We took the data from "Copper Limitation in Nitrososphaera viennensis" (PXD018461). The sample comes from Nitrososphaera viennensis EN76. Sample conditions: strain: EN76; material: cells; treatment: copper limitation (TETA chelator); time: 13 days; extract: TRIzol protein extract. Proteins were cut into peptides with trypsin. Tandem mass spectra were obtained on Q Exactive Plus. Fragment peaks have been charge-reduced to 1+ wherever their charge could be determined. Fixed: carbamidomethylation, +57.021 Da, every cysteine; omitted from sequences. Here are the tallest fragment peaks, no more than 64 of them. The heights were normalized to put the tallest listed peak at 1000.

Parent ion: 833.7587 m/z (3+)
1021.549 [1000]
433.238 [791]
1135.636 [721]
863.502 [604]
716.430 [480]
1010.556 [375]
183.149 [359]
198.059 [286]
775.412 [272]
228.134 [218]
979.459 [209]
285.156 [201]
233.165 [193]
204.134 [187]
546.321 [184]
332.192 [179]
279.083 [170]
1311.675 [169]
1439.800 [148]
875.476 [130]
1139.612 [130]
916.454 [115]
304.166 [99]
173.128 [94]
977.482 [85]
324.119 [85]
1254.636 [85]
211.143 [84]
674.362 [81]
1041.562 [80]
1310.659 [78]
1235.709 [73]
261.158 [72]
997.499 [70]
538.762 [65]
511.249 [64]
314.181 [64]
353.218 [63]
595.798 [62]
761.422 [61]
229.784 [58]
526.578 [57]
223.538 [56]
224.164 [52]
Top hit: M(ox)MKDKSIEPLGNEFFGLITQGK (prob. 55%); or MM(ox)KDKSIEPLGNEFFGLITQGK (prob. 40%)
From protein: DUF1428 domain-containing protein (NVIE_014490, A0A060HK66)
Neutral mass: 2498.254 Da
Identified fragments, taking the likeliest candidate:
1021.549 [1000] = ?
433.238 [791] = y4+
1135.636 [721] = ?
863.502 [604] = y8+
716.430 [480] = y7+
1010.556 [375] = y9+
183.149 [359] = internal PL-CO
198.059 [286] = ?
775.412 [272] = ?
228.134 [218] = ?
979.459 [209] = b8+
285.156 [201] = internal LGN
233.165 [193] = ?
204.134 [187] = y2+
546.321 [184] = y5+
332.192 [179] = y3+
279.083 [170] = b2+
1311.675 [169] = ?
1439.800 [148] = ?
875.476 [130] = ?
1139.612 [130] = y10+
916.454 [115] = ?
304.166 [99] = ?
173.128 [94] = ?
977.482 [85] = b17++
324.119 [85] = ?
1254.636 [85] = ?
211.143 [84] = internal PL
674.362 [81] = ?
1041.562 [80] = ?
1310.659 [78] = y12+
1235.709 [73] = ?
261.158 [72] = ?
997.499 [70] = ?
538.762 [65] = b9++
511.249 [64] = internal PLGNE
314.181 [64] = y3-H2O+
353.218 [63] = ?
595.798 [62] = ?
761.422 [61] = ?
229.784 [58] = ?
526.578 [57] = ?
223.538 [56] = ?
224.164 [52] = ?